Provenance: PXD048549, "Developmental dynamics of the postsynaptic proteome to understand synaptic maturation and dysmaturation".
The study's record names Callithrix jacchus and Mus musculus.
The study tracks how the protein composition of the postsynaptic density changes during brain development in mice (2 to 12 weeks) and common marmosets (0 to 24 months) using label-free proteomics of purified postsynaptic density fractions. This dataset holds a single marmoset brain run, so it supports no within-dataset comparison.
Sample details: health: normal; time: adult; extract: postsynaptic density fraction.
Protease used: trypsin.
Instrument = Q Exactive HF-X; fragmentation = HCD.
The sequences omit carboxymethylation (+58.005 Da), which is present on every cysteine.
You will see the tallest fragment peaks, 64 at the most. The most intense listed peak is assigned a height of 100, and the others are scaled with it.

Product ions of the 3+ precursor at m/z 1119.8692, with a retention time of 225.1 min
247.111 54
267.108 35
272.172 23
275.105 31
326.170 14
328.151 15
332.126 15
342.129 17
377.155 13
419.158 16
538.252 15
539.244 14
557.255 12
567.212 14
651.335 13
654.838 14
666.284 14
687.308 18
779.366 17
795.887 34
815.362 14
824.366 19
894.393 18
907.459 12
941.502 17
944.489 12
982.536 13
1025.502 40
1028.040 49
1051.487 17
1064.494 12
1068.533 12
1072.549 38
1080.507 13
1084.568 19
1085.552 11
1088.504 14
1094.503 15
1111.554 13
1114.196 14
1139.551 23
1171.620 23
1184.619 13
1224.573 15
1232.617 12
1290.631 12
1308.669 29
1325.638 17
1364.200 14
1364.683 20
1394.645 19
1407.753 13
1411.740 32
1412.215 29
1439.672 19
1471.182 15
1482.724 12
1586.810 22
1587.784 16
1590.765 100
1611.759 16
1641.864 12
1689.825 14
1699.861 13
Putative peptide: HEQGDVIDSIEANVENAEVHVQQANQQLSR, probability 90%
Modified residues: none; Calculated mass: 3356.5981 Da; Matched intensity: 25%; Taxon: Callithrix jacchus; Measured neutral mass: 3356.586 Da; Specificity: one end was not made by the enzyme; Stretches of unproven order: H1-E2, Q3-D5, S9-I10, E11-E18, Q23-R30
Fragment matches: 1072.55 [y9], 267.11 [b2], 275.11 [b5-H2O²⁺], 1308.67 [y11], 1171.62 [y10], 894.39 [b8], 779.37 [b7], 1094.50 [b10], 567.21 [b5], 666.28 [b6], 539.24 [b10-NH3²⁺], 654.84 [y11²⁺], 1114.20 [prec-NH3³⁺], 377.16 [b3-H2O], 1407.75 [y12], 1232.62 [y22²⁺], 944.49 [y8]